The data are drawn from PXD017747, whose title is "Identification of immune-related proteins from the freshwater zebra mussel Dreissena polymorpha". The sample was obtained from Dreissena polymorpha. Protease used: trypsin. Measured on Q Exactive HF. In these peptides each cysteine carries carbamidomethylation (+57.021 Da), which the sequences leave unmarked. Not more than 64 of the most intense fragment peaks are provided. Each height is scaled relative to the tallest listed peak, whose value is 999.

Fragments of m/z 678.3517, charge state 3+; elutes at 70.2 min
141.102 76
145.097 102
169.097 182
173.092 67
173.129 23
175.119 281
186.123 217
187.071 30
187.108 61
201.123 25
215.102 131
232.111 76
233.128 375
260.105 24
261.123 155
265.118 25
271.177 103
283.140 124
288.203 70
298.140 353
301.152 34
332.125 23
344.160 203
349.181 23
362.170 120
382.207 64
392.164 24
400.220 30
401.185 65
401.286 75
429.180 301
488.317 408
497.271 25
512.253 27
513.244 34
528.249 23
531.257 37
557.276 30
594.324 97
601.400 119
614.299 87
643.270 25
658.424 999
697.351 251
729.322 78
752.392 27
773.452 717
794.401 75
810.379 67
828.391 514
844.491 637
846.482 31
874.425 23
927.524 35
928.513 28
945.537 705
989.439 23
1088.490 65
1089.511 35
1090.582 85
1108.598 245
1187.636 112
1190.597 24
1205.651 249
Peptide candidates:
- VDGKPAEMPYTADGLSILR (almost certain, 99%)
Mods: none; Monoisotopic mass: 2032.0299 Da; Mass error: +1.6 ppm; Share of listed intensity explained: 90%; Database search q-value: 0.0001; From protein: VWFD domain-containing protein (DPMN_105036, A0A9D4H8U5); Location: 1431-1449; Species: Dreissena polymorpha; Neutral mass: 2032.033 Da
Explained peaks: 141.102 = int PA-CO; 145.097 = int TA-CO; 169.097 = int PA; 173.092 = int TA; 173.129 = int LS-CO; 175.119 = y1; 186.123 = int GK; 187.071 = int AD; 187.108 = a2; 201.123 = int LS; 215.102 = b2; 233.128 = int PY-CO; 261.123 = int PY; 265.118 = int YT; 271.177 = y2-NH3; 288.203 = y2; 298.140 = int PAE; 301.152 = int DGK; 332.125 = int AEM; 344.160 = int PYT-H2O; 349.181 = b7^2+; 362.170 = int PYT; 382.207 = b4-H2O; 392.164 = int MPY; 400.220 = b4; 401.286 = y3; 429.180 = int PAEM; 488.317 = y4; 497.271 = b5; 594.324 = y11-H2O^2+; 601.400 = y5; 658.424 = y6; 697.351 = b7; 773.452 = y7; 810.379 = b8-H2O; 828.391 = b8; 844.491 = y8; 927.524 = y9-H2O; 928.513 = y9-NH3; 945.537 = y9; 1090.582 = y10-H2O; 1108.598 = y10; 1187.636 = y11-H2O; 1205.651 = y11